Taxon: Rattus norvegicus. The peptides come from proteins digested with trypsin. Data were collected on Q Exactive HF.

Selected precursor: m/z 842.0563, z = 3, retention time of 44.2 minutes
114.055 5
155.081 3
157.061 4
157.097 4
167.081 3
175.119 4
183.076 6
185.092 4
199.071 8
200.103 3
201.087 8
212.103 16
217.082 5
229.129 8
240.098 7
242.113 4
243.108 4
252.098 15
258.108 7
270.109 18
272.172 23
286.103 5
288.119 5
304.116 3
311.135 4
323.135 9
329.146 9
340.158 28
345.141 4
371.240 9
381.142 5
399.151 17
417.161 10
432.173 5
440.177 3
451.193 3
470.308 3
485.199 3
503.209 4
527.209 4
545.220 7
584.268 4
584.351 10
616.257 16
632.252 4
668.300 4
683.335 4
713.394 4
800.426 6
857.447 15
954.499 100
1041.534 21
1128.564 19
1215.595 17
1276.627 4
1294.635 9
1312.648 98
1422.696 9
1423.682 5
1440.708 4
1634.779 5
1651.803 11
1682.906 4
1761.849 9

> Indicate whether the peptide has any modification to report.
Yes. Modification entry: acetylation on the N-terminus.

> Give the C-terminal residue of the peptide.
R = arginine.

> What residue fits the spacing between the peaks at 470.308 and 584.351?
It works out to 114.043, which fits asparagine (N) (residue mass 114.043).

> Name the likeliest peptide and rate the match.
* [+42.0106]-ASSEQAEQPNQPSSSPGSENVVPR 99%

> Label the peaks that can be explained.
114.055  b1
155.081  internal PG
157.097  internal PS-CO
167.081  internal PS-H2O
175.119  y1
183.076  b2-H2O
185.092  internal PS
199.071  internal SE-H2O
200.103  internal QA
201.087  b2
212.103  internal PN
217.082  internal SE
240.098  internal EQ-H2O
242.113  internal SPG
243.108  internal NQ
258.108  internal EQ
270.109  b3-H2O
272.172  y2
286.103  internal SSE-H2O
288.119  b3
304.116  internal SSE
311.135  internal EQA-H2O
329.146  internal EQA
340.158  internal QPN
345.141  internal SEQ
371.240  y3
399.151  b4-H2O
417.161  b4
432.173  internal SSEQ
470.308  y4
485.199  internal PGSEN
527.209  b5-H2O
545.220  b5
584.268  internal PGSENV
584.351  y5
616.257  b6
713.394  y6
800.426  y7
857.447  y8
954.499  y9
1041.534  y10
1128.564  y11
1215.595  y12
1294.635  y13-H2O
1312.648  y13
1422.696  y14-H2O
1423.682  y14-NH3
1440.708  y14
1634.779  y16-NH3
1651.803  y16
1761.849  y17-H2O

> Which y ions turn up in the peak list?
y1, y2, y3, y4, y5, y6, y7, y8, y9, y10, y11, y12, y13, y14 and y16.

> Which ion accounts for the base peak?
The signal at m/z 954.499 is annotated y9: the last 9 residues (PGSENVVPR), charge 1+.

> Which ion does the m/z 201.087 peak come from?
mz=201.087; ion=b2; description=the first 2 residues (AS), charge 1+